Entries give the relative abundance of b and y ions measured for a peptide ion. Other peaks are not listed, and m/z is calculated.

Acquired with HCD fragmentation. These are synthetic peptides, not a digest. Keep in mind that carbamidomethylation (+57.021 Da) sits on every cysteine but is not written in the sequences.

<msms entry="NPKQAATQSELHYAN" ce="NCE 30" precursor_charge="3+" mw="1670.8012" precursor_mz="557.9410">
<masses>133.061 833.379 610.331 539.294 617.304 356.193 504.220 711.378 305.669 204.098 770.381 653.331 212.103 746.347 961.437 468.257 367.161 734.863 420.222 270.150 340.198 531.746 1062.485 839.437 779.386 481.222 463.738</masses>
<heights>100 69 46 28 23 22 21 20 17 15 15 14 14 13 10 7 7 7 7 7 5 4 4 4 4 4 3</heights>
<assignment>"y1" "y7" "b6" "b5" "y5" "b7^2" "y4" "b7" "b6^2" "y2" "b14^2" "b12^2" "b2" "y6" "y8" "b4" "y3" "b13^2" "b8^2" "b5^2" "b3" "y9^2" "y9" "b8" "y14^2" "y8^2" "b9^2"</assignment>
</msms>

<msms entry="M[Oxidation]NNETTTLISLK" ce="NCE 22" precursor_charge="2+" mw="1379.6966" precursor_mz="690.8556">
<masses>347.229 876.540 1119.626 1005.583 262.086 505.171 775.492 460.313 674.445 376.129 1034.482 573.397 147.113 1233.668 606.219 260.197 921.398 707.266 1121.514 808.314 560.316 617.338</masses>
<heights>100 80 56 50 47 40 38 31 23 22 21 17 14 14 12 11 7 2 2 2 2 1</heights>
<assignment>"y3" "y8" "y10" "y9" "b2" "b4" "y7" "y4" "y6" "b3" "b9" "y5" "y1" "y11" "b5" "y2" "b8" "b6" "b10" "b7" "y10^2" "y11^2"</assignment>
</msms>

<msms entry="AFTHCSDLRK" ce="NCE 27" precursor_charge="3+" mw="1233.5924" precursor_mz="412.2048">
<masses>508.751 458.227 582.285 778.388 147.113 416.298 303.214 618.357 208.653 389.697 219.113</masses>
<heights>100 58 44 44 40 24 24 16 14 12 12</heights>
<assignment>"y8^2" "y7^2" "y9^2" "y6" "y1" "y3" "y2" "y5" "y3^2" "y6^2" "b2"</assignment>
</msms>

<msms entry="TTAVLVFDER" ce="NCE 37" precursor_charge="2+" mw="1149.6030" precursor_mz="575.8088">
<masses>304.162 778.409 948.515 665.325 877.478 566.257 274.140 203.103 175.119 373.208 419.188 1049.563 486.292</masses>
<heights>100 86 56 54 38 27 26 19 17 8 7 3 2</heights>
<assignment>"y2" "y6" "y8" "y5" "y7" "y4" "b3" "b2" "y1" "b4" "y3" "y9" "b5"</assignment>
</msms>

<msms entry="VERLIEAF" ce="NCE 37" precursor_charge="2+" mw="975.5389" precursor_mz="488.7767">
<masses>166.086 740.430 385.219 611.388 498.303 237.123 811.467 748.435 877.478 229.118 249.655 370.719 366.166 306.197 374.721 439.243</masses>
<heights>100 80 25 24 20 18 15 5 4 4 1 1 1 1 1 1</heights>
<assignment>"y1" "b6" "b3" "b5" "b4" "y2" "b7" "y6" "y7" "b2" "b4^2" "b6^2" "y3" "b5^2" "y6^2" "y7^2"</assignment>
</msms>

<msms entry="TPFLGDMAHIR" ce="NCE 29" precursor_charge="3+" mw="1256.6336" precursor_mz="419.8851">
<masses>799.388 456.740 175.119 400.198 530.274 425.262 496.299 912.472 314.173 199.108 288.203 213.135 742.366 371.687 346.176 248.653 578.800 1059.540 970.445</masses>
<heights>100 77 61 58 49 47 45 26 25 23 23 23 16 11 11 10 10 4 3</heights>
<assignment>"y7" "y8^2" "y1" "y7^2" "y9^2" "y3" "y4" "y8" "y5^2" "b2" "y2" "y3^2" "y6" "y6^2" "b3" "y4^2" "y10^2" "y9" "b9"</assignment>
</msms>

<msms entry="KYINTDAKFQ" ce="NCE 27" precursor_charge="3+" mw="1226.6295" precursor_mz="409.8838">
<masses>493.277 608.304 294.145 405.250 422.240 147.076 519.293 292.166 247.142 620.340 709.352 735.367 806.404 541.287 355.179 304.656 260.150 310.674</masses>
<heights>100 46 45 43 35 31 25 18 12 10 6 4 4 3 3 2 2 1</heights>
<assignment>"y4" "y5" "y2" "b3" "y3" "y1" "b4" "b2" "y4^2" "b5" "y6" "b6" "b7" "b9^2" "y6^2" "y5^2" "b4^2" "b5^2"</assignment>
</msms>

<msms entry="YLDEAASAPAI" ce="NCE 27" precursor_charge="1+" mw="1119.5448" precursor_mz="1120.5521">
<masses>300.192 821.368 750.330 663.298 392.182 592.261 371.229 521.224</masses>
<heights>100 71 54 41 35 30 29 14</heights>
<assignment>"y3" "b8" "b7" "b6" "b3" "b5" "y4" "b4"</assignment>
</msms>

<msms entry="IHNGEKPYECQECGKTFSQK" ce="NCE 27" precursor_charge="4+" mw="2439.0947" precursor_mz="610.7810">
<masses>730.658 606.788 251.150 587.924 881.382 692.644 776.344 365.193 686.803 679.352 551.257 765.337 478.237 147.113 693.640 832.856 630.622 751.324 743.325 851.851 470.238 795.436 823.340 388.706 398.222</masses>
<heights>100 32 32 12 12 11 6 5 5 5 5 4 4 4 3 3 3 3 2 2 2 2 2 2 2</heights>
<assignment>"y18^3" "y10^2" "b2" "y14^3" "y14^2" "y17^3" "y19^3" "b3" "y11^2" "b6" "b5" "b19^3" "y8^2" "y1" "b17^3" "y13^2" "y15^3" "y12^2" "b12^2" "b14^2" "b8^2" "y7" "b13^2" "b7^2" "y7^2"</assignment>
</msms>

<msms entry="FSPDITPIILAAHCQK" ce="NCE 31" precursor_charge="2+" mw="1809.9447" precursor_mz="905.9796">
<masses>1150.640 1251.688 827.419 643.298 714.335 788.929 572.261 940.503 235.108 435.202 661.319 575.824 447.187 560.271 1053.587 626.348 275.171 682.890 1364.772 832.445 1576.852 147.113 1479.799</masses>
<heights>100 35 23 22 22 21 21 15 10 10 10 9 8 8 7 5 4 3 3 3 3 2 1</heights>
<assignment>"y10" "y11" "y7" "y5" "y6" "y14^2" "y4" "y8" "b2" "y3" "b6" "y10^2" "b4" "b5" "y9" "y11^2" "y2" "y12^2" "y12" "y15^2" "y14" "y1" "y13"</assignment>
</msms>

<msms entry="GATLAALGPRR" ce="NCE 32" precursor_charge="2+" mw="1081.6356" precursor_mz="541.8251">
<masses>129.066 175.119 230.114 598.378 477.796 740.453 485.294 669.415 427.272 370.730 343.198 335.211 414.235 299.693</masses>
<heights>100 59 42 39 35 30 25 24 20 15 13 11 9 8</heights>
<assignment>"b2" "y1" "b3" "y5" "y9^2" "y7" "y4" "y6" "y8^2" "y7^2" "b4" "y6^2" "b5" "y5^2"</assignment>
</msms>

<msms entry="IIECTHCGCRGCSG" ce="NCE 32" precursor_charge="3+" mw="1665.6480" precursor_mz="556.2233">
<masses>720.747 777.289 913.307 525.687 656.226 753.277 227.175 1050.366 576.211 696.255</masses>
<heights>100 83 62 32 31 26 23 22 21 9</heights>
<assignment>"y12^2" "y13^2" "y8" "y9^2" "y11^2" "y7" "b2" "y9" "y10^2" "y6"</assignment>
</msms>

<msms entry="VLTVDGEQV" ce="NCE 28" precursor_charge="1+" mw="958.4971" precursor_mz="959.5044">
<masses>314.207 246.145 528.303 213.160 714.367 547.236 842.425 646.304 747.352 585.324 413.276 860.436 432.209 375.187 118.086</masses>
<heights>100 70 53 52 51 46 45 32 32 17 14 9 9 8 2</heights>
<assignment>"b3" "y2" "b5" "b2" "b7" "y5" "b8" "y6" "y7" "b6" "b4" "y8" "y4" "y3" "y1"</assignment>
</msms>